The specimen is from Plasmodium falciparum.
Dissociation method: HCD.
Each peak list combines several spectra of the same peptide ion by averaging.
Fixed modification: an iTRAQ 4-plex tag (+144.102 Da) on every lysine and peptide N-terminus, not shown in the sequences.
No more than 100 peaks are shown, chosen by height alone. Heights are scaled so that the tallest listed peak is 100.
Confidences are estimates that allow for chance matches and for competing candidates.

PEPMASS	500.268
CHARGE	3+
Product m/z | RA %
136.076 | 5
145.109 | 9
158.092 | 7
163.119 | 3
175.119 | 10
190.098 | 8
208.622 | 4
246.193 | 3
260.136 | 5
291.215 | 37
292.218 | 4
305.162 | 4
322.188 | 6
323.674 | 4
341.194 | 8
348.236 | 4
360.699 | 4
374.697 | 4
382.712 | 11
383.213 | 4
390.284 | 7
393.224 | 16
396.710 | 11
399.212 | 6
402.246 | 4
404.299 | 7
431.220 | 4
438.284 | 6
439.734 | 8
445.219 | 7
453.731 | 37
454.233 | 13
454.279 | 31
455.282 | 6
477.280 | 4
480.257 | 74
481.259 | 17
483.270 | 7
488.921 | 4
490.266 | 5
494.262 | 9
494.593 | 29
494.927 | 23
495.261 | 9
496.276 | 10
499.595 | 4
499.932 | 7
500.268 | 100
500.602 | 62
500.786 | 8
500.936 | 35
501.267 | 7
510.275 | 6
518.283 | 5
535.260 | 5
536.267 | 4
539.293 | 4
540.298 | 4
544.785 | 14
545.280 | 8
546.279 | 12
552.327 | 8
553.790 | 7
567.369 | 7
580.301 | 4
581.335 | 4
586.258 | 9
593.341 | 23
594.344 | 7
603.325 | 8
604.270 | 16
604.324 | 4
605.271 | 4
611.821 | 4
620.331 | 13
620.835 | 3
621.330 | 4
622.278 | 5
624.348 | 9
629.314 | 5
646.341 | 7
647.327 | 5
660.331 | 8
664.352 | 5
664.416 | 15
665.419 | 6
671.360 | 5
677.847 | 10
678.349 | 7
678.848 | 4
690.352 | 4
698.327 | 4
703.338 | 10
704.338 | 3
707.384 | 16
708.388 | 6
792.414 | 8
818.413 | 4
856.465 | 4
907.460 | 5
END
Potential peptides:
  DRFTQNLSAFR | very strong
Elemental formula: C63[13C]3H103N20[15N]O19
Monoisotopic mass: 1497.7810 Da
Backbone bonds with an ion: 9 of 10
Fragment annotation:
* 145.109 = intact tag
* 158.092 = y1-NH3
* 175.119 = y1
* 208.622 = b2(2+)
* 260.136 = b1
* 305.162 = y2-NH3
* 322.188 = y2
* 323.674 = b4-H2O(2+)
* 393.224 = y3
* 396.710 = b5(2+)
* 399.212 = b2-NH3
* 445.219 = b6-NH3(2+)
* 453.731 = b6(2+)
* 454.233 = b6(2+) isotope
* 480.257 = y4
* 481.259 = y4 isotope
* 494.262 = parent-H2O(3+)
* 494.593 = parent-NH3(3+)
* 494.927 = parent-NH3(3+) isotope
* 495.261 = parent-NH3(3+) 2nd isotope
* 500.268 = parent(3+)
* 500.602 = parent(3+) isotope
* 500.936 = parent(3+) 2nd isotope
* 501.267 = parent(3+) 3rd isotope
* 510.275 = b7(2+)
* 544.785 = b8-H2O(2+)
* 545.280 = b8-H2O(2+) isotope
* 546.279 = b3-NH3
* 553.790 = b8(2+)
* 580.301 = b9-H2O(2+)
* 593.341 = y5
* 594.344 = y5 isotope
* 611.821 = y10-NH3(2+)
* 620.331 = y10(2+)
* 620.835 = y10(2+) isotope
* 621.330 = y10(2+) 2nd isotope
* 646.341 = b4-H2O
* 647.327 = b4-NH3
* 664.352 = b4
* 690.352 = y6-NH3
* 707.384 = y6
* 708.388 = y6 isotope
* 792.414 = b5
* 818.413 = y7-NH3